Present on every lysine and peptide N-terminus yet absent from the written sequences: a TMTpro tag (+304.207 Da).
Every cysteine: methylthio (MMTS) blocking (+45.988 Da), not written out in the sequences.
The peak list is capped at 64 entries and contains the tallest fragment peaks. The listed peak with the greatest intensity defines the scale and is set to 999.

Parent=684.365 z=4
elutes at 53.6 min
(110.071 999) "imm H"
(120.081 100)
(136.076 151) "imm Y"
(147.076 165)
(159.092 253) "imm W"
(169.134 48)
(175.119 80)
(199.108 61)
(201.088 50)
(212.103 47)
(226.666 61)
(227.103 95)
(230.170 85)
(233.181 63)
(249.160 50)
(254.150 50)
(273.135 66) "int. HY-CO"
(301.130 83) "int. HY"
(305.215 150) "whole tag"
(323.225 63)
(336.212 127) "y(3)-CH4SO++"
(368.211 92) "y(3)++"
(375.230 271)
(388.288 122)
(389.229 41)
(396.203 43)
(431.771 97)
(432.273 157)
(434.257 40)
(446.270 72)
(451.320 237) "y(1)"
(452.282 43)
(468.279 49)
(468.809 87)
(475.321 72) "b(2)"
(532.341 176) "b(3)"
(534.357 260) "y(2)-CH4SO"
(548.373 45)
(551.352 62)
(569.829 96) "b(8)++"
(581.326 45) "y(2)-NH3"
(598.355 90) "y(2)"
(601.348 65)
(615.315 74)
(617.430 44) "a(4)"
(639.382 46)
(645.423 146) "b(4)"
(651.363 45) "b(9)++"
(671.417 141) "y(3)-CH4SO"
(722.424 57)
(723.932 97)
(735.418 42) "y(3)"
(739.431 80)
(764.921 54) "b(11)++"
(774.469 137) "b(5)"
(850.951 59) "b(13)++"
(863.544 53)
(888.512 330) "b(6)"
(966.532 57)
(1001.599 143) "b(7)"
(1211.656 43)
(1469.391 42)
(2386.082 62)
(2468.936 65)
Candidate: GIGIENIHYLNDGLWHM[+15.9949]K (99%)
PTMs: oxidation on M17 | Monoisotopic mass: 2733.4558 Da | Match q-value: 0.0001 | Observed mass: 2733.431 Da | Stretches of unproven order: G1-I2, L10-N11, D12-G13, L14-W15

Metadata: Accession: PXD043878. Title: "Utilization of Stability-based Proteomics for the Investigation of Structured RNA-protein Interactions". The sample derives from Homo sapiens. Recorded for this sample: strain: LNCaP; material: nuclear lysate. Peptides were generated by digestion with trypsin. Recorded with HCD fragmentation (instrument: Orbitrap Exploris 480).